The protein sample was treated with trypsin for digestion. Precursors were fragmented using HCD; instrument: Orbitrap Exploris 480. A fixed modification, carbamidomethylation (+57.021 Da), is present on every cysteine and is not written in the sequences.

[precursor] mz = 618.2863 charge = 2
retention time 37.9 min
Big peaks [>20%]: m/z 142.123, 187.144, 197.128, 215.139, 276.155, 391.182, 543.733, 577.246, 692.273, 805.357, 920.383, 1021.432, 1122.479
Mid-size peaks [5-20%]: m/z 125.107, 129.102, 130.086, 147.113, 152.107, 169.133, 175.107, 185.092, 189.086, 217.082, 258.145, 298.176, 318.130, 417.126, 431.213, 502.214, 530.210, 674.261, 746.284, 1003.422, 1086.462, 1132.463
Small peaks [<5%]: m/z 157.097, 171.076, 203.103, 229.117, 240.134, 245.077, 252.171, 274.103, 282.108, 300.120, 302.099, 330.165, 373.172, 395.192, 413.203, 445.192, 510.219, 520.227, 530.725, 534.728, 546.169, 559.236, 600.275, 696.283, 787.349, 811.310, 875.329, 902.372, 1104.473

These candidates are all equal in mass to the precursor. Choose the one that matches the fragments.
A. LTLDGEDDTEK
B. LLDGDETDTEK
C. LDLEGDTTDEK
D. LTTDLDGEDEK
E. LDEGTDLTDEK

Answer: D, LTTDLDGEDEK. b and y ions with a match: 5 for A, 3 for B, 5 for C, 12 for D and 5 for E.

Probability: 99%
Interpreted peaks: 147.113 [y1] | 276.155 [y2] | 391.182 [y3] | 520.227 [y4] | 577.246 [y5] | 692.273 [y6] | 805.357 [y7] | 920.383 [y8] | 1021.432 [y9] | 1122.479 [y10] | 215.139 [b2] | 431.213 [b4] | 129.102 [y1-18] | 130.086 [y1-17] | 258.145 [y2-18] | 373.172 [y3-18] | 502.214 [y4-18] | 559.236 [y5-18] | 674.261 [y6-18] | 787.349 [y7-18] | 902.372 [y8-18] | 1003.422 [y9-18] | 1104.473 [y10-18] | 197.128 [b2-18] | 298.176 [b3-18] | 413.203 [b4-18] | 187.144 [a2] | 175.107 [internal TT-28] | 185.092 [internal TT-18] | 189.086 [internal TD-28] | 203.103 [internal TT] | 217.082 [internal TD] | 229.117 [internal DL] | 245.077 [internal ED] | 300.120 [internal TTD-18] | 302.099 [internal DGE] | 318.130 [internal TTD] | 330.165 [internal TDL] | 417.126 [internal DGED] | 445.192 [internal TDLD]